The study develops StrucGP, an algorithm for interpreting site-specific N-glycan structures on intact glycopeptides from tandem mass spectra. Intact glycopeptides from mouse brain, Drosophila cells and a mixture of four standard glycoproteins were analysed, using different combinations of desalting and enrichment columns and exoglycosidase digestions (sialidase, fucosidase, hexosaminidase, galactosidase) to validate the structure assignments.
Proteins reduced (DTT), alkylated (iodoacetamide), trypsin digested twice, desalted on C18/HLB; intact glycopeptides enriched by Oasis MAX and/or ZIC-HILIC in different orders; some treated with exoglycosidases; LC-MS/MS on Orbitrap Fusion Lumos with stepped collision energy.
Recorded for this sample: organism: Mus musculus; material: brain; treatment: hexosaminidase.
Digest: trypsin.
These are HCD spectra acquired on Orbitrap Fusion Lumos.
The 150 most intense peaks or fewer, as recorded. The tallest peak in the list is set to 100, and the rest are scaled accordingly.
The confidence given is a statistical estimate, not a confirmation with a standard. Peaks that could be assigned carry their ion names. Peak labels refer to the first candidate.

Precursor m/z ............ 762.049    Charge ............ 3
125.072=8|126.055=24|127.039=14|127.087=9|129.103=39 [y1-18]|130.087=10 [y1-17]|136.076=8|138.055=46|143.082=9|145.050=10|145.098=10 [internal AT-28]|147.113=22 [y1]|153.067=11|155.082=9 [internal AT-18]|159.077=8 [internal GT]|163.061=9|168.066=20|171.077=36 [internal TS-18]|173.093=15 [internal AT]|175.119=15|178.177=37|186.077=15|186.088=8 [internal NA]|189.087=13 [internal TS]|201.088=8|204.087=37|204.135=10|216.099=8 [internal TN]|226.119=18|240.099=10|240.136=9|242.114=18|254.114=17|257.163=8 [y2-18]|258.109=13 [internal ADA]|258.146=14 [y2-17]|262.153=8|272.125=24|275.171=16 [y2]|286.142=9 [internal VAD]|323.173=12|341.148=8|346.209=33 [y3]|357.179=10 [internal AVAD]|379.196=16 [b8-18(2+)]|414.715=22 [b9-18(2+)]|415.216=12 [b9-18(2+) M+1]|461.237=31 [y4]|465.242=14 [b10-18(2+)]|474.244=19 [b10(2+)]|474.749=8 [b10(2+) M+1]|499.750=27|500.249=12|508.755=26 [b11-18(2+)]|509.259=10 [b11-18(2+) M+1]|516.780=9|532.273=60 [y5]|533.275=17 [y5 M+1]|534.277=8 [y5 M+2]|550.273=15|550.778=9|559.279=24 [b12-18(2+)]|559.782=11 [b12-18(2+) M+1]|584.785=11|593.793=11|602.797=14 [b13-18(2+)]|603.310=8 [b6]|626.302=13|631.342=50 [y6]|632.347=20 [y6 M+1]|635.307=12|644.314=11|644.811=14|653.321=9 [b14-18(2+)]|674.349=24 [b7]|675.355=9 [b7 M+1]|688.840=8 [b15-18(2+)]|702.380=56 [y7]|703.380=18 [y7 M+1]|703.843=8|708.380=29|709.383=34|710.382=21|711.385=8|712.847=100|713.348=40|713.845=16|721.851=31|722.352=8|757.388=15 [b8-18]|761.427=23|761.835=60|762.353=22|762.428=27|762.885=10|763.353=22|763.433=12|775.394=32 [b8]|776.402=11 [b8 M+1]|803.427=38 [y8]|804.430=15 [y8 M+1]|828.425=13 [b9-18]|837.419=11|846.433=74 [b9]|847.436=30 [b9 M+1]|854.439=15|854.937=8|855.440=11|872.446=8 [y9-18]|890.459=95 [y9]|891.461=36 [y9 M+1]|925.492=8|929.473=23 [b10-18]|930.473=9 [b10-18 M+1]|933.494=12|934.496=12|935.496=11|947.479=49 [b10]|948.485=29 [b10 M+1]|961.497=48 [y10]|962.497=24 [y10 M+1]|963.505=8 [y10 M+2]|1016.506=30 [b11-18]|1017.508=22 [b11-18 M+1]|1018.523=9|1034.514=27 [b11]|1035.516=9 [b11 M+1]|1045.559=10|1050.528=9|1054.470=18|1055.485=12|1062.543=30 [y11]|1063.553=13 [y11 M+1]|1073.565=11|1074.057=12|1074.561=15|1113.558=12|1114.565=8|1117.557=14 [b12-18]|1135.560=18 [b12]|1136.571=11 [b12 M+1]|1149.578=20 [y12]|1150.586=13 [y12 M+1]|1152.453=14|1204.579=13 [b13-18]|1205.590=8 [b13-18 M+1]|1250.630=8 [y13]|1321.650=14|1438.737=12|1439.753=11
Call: KGTTTNATATSTSTASTAVADAQK [very high, 99%]
PTMs: none
Calculated mass: 2283.1190 Da
Backbone bonds with an ion: 18 of 23
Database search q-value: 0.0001
Species: Mus musculus
Residues whose order the peaks leave open: K1-N6